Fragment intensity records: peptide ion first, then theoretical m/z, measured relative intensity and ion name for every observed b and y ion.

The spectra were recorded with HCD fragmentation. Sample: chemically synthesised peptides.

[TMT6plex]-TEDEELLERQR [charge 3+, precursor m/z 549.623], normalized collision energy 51
[575.287, 999] [b3+] / [175.119, 559] [y1+] / [460.260, 290] [b2+] / [704.330, 290] [b4+] / [303.178, 270] [y2+] / [331.218, 210] [b1+] /
[833.373, 140] [b5+] / [230.143, 110] [y3++] / [407.748, 60] [y6++] / [459.279, 40] [y3+] / [536.791, 30] [y8++] / [294.664, 20] [y4++] /
[351.206, 20] [y5++] / [472.270, 20] [y7++] / [588.321, 20] [y4+] / [701.405, 20] [y5+] / [946.457, 20] [b6+]

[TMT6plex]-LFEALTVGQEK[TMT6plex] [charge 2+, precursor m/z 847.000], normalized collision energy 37
[690.398, 999] [y4+] / [619.365, 480] [b3+] / [343.254, 460] [b1+] / [803.486, 340] [b5+] / [890.514, 330] [y6+] / [376.276, 320] [y1+] /
[904.534, 280] [b6+] / [1003.603, 250] [b7+] / [789.467, 240] [y5+] / [490.323, 230] [b2+] / [1074.636, 180] [y8+] / [1350.747, 170] [y10+] /
[505.318, 160] [y2+] / [1203.678, 110] [y9+] / [633.377, 100] [y3+] / [1060.624, 60] [b8+] / [1188.683, 50] [b9+] / [1317.725, 40] [b10+]

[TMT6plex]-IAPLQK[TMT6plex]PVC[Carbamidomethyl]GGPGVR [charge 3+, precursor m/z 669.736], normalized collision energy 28
[797.458, 999] [y13++] / [898.456, 939] [y9+] / [555.376, 849] [b6++] / [832.977, 829] [y14++] / [414.291, 699] [b2+] / [343.254, 679] [b1+] /
[175.119, 400] [y1+] / [790.473, 310] [b11++] / [867.510, 290] [b13++] / [917.045, 220] [b14++] / [628.361, 180] [y10++] / [653.437, 180] [b8++] /
[702.335, 180] [y7+] / [692.390, 170] [y11++] / [752.487, 140] [b5+] / [542.305, 130] [y6+] / [624.428, 110] [b4+] / [733.452, 100] [b9++] /
[761.963, 90] [b10++] / [428.262, 80] [y4+] / [1255.714, 80] [y10+] / [748.932, 60] [y12++] / [801.404, 60] [y8+] / [485.283, 50] [y5+] /
[603.902, 40] [b7++] / [1383.773, 30] [y11+] / [1593.910, 30] [y13+]

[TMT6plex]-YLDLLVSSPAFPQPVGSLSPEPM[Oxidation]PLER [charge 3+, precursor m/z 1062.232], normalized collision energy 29
[946.581, 999] [b6+] / [847.513, 888] [b5+] / [1435.803, 872] [b11+] / [984.482, 824] [y8+] / [1120.645, 698] [b8+] / [1071.514, 571] [y9+] /
[1524.773, 571] [y14+] / [1033.613, 491] [b7+] / [1288.735, 491] [b10+] / [734.429, 428] [b4+] / [762.890, 412] [y14++] / [1328.651, 380] [y12+] /
[1749.884, 380] [y16+] / [758.387, 349] [y6+] / [875.446, 349] [y16++] / [621.345, 270] [b3+] / [514.298, 206] [y4+] / [1660.915, 190] [b13+] /
[1184.598, 143] [y10+] / [948.980, 127] [y17++] / [1271.630, 127] [y11+] / [175.119, 111] [y1+] / [492.745, 79] [y8++] / [1033.025, 79] [y19++] /
[379.697, 63] [y6++] / [304.162, 48] [y2+] / [393.234, 48] [b1+] / [506.318, 48] [b2+] / [1427.720, 48] [y13+] / [1652.831, 48] [y15+] /
[536.261, 32] [y9++] / [887.429, 32] [y7+] / [1076.541, 16] [y20++] / [1217.698, 16] [b9+]